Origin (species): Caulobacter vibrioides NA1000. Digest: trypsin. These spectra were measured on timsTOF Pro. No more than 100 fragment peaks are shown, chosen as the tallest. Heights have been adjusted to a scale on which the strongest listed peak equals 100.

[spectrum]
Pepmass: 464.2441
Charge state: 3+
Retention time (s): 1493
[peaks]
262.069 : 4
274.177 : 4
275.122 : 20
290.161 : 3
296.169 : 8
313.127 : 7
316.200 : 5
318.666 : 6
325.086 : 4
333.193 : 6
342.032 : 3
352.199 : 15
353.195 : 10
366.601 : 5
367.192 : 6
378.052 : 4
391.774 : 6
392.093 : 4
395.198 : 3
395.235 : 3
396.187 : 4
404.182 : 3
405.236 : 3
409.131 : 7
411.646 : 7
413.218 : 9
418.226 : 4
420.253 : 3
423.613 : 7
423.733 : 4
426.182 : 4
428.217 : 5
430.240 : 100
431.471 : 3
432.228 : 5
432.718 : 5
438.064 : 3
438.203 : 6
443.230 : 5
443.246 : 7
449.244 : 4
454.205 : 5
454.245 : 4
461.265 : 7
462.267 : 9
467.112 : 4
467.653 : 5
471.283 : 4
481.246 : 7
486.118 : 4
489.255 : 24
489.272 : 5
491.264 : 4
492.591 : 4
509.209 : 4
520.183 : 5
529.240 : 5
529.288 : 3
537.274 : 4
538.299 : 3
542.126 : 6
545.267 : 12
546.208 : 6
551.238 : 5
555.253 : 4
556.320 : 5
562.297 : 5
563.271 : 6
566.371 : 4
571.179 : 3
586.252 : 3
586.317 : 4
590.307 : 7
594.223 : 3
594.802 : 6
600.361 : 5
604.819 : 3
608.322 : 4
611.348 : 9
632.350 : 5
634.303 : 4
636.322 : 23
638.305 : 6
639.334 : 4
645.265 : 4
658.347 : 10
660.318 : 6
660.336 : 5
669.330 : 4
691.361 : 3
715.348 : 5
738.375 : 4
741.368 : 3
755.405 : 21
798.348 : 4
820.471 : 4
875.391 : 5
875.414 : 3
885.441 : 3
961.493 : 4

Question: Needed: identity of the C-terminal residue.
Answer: Residue: arginine (R).

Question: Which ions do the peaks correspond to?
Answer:
| m/z | ion |
|---|---|
| 333.19 | y3 |
| 430.24 | y4 |
| 545.27 | y5 |
| 658.35 | y6 |
| 755.41 | y7 |
| 352.20 | b3 |
| 489.26 | b4 |
| 636.32 | b5 |
| 318.67 | b5²⁺ |
| 367.19 | b6²⁺ |
| 423.73 | b7²⁺ |
| 961.49 | b8 |
| 481.25 | b8²⁺ |
| 413.22 | y4-NH3 |
| 738.38 | y7-NH3 |
| 885.44 | y8-NH3 |
| 443.23 | y8-NH3²⁺ |

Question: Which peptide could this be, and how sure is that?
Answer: TLHHFPLDPASR
Estimated probability: 99%
Runners-up: none

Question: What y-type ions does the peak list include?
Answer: y3, y4, y5, y6 and y7.